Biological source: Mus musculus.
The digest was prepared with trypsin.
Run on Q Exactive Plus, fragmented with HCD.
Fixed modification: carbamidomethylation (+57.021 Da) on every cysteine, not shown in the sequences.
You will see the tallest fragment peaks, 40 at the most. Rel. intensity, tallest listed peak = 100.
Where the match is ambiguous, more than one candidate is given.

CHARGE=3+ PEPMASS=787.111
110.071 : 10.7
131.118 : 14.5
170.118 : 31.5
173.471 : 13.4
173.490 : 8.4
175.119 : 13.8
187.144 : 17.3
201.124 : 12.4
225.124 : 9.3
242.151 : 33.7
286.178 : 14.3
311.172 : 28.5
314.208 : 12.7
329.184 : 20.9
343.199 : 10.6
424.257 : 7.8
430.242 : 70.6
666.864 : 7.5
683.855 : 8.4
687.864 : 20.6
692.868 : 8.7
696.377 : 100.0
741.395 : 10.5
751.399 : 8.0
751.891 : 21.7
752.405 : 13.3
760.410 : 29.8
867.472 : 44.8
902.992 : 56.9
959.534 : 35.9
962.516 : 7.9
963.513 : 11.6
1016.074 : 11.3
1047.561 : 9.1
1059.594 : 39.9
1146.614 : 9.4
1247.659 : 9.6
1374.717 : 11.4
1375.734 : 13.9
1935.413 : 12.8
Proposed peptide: LQSLLAK[+86.0368]QPPTAAGRPVDASPR
How sure: 40%
Fragment assignments:
mz,ion
175.12,y(1)
201.12,internal SL
225.12,b(2)-NH3
242.15,b(2)
286.18,internal AK[+86.0368]
311.17,b(3)-H2O
314.21,internal SLL
329.18,b(3)
343.20,internal K[+86.0368]Q
424.26,b(4)-H2O
430.24,y(4)
687.86,y(14)-NH3^2+
696.38,y(14)^2+
741.40,y(7)
751.40,y(15)-H2O^2+
751.89,y(15)-NH3^2+
760.41,y(15)^2+
867.47,y(16)^2+
902.99,y(17)^2+
959.53,y(18)^2+
1016.07,y(19)^2+
1059.59,y(20)^2+
1374.72,y(14)-NH3